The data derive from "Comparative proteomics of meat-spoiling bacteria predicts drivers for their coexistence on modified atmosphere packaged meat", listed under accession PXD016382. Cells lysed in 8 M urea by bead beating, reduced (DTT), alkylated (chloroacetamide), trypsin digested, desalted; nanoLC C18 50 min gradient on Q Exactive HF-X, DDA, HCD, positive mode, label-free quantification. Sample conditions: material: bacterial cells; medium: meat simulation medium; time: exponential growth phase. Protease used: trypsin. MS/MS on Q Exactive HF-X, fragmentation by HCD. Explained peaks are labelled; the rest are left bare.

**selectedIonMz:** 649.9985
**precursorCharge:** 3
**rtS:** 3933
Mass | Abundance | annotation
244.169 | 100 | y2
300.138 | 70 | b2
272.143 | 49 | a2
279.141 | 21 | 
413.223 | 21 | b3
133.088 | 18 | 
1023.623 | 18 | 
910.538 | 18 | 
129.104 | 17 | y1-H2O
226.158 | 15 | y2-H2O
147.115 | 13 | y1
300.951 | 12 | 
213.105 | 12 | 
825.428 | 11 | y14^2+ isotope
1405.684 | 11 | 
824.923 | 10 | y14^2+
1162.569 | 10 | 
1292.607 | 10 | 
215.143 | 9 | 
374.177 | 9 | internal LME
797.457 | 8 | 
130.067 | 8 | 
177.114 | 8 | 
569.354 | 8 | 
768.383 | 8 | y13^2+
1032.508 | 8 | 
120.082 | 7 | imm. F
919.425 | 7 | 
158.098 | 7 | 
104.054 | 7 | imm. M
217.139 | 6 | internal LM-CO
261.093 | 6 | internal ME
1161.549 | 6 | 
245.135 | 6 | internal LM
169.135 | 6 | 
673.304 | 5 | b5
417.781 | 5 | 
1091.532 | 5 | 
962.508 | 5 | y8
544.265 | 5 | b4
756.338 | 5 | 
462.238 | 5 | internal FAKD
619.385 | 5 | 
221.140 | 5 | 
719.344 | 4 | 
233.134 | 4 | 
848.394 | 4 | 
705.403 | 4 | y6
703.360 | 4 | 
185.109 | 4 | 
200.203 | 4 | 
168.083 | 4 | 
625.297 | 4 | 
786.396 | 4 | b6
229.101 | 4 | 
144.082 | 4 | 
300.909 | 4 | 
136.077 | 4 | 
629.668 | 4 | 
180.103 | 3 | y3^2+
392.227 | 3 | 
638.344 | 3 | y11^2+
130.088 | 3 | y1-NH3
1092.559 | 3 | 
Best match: [Delta:H(2)C(2)]-SWLMELAEEQFAKDPK
P(correct): 0.85
Other candidates: something unlisted, probability 0.15
Calculated monoisotopic mass: 1946.9448 Da
Backbone bonds with an ion: 10 of 15
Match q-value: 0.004
Taxon: Leuconostoc gelidum